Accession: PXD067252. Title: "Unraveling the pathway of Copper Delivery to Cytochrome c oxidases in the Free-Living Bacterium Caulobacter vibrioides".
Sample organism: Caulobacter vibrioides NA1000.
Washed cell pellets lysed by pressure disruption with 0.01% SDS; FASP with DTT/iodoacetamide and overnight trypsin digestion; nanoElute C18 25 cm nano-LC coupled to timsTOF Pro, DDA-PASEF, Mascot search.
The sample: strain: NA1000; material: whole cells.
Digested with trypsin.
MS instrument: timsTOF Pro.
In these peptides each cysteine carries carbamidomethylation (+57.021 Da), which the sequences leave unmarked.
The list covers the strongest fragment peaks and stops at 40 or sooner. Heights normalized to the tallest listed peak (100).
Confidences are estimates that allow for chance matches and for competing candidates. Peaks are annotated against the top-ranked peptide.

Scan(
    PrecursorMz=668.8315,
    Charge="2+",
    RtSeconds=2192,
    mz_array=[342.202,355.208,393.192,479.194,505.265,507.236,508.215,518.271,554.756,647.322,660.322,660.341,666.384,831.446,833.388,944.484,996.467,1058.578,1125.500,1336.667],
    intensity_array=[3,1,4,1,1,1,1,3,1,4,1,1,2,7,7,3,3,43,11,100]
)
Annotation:
internal IID 342.202
y3 393.192
y4 508.215
prec-17(2+) 660.322
y7 831.446
b8 944.484
y9 1058.578
prec 1336.667
Suggested sequence: YDARPIIDSMR
ID confidence: 60%
Other candidates: other [40%]